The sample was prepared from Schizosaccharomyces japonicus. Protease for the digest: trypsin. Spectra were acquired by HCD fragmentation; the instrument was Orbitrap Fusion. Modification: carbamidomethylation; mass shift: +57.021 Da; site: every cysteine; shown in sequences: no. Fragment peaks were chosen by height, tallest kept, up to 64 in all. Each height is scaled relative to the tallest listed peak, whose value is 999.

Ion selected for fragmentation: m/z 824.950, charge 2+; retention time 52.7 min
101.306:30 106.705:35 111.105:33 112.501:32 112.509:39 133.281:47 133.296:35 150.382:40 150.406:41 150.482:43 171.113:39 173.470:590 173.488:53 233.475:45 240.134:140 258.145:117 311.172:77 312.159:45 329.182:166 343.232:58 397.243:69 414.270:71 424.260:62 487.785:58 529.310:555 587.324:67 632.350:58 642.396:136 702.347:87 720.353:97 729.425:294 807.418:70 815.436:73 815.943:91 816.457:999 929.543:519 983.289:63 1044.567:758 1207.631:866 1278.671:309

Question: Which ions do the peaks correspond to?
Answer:
529.31	y5+
642.40	y6+
729.43	y7+
816.46	y8+
929.54	y9+
1044.57	y10+
1207.63	y11+
1278.67	y12+
171.11	b2+
258.15	b3+
720.35	b7+
240.13	b3-H2O+
424.26	b5-H2O+
587.32	b6-H2O+
702.35	b7-H2O+
815.44	b8-H2O+
815.94	p-H2O++
329.18	int GSLA

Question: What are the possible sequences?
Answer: LGSLAYDISSLPASVR [0.99]

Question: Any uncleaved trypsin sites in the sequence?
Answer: None were missed.

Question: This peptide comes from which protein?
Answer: Nucleosome assembly protein Nap1 (nap1, B6K249), residues 54 to 69.